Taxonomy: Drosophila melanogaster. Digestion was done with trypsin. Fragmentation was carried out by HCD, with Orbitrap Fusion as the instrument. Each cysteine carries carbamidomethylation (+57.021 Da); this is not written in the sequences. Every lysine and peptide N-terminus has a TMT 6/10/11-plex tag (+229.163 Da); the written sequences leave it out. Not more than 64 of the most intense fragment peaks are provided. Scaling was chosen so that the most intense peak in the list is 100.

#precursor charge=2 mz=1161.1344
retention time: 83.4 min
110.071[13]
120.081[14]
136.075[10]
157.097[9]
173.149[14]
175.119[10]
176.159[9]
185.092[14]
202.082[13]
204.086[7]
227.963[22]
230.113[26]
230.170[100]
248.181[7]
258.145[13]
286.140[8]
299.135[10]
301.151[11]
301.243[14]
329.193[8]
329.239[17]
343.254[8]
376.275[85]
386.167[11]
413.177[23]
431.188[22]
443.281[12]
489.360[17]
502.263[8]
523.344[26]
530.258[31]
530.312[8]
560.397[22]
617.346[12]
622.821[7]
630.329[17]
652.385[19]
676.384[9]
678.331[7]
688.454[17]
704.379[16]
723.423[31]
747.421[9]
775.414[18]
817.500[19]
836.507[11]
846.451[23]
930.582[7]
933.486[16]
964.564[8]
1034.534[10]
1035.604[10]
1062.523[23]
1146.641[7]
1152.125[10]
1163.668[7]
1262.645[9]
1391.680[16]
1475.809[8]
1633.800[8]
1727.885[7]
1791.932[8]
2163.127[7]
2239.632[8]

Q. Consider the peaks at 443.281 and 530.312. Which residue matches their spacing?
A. The observed gap, 87.031, agrees with the residue mass of serine (S), 87.032.

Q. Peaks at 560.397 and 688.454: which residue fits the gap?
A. That is a gap of 128.057, so it matches glutamine (Q) (residue mass 128.059).

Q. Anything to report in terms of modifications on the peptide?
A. No modification to report.

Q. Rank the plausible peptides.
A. {"VNSSSAASEVTELEQAIK": "very high, 99%"}

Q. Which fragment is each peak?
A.
  230.170 tag ion
  376.275 y1
  230.113 int. SAA
  846.451 b7
  1062.523 b9
  560.397 y3
  817.500 y5
  775.414 b6
  688.454 y4
  329.239 b1
  489.360 y2
  1391.680 b12
  933.486 b8
  704.379 b5
  301.243 a1
  443.281 b2
  617.346 b4
  1152.125 precursor-18^2
  1034.534 a9
  1262.645 b11
  676.384 a5
  747.421 a6
  530.312 b3
  1791.932 y15
  1633.800 b14
  1475.809 y11
  930.582 y6

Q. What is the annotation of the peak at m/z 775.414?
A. It is b6 at m/z 775.414: the first 6 residues (VNSSSA), charge 1+.

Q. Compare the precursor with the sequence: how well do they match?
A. Against the calculated m/z of 1161.1337, the error is +0.6 ppm.

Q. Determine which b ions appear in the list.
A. b1, b2, b3, b4, b5, b6, b7, b8, b9, b11, b12 and b14.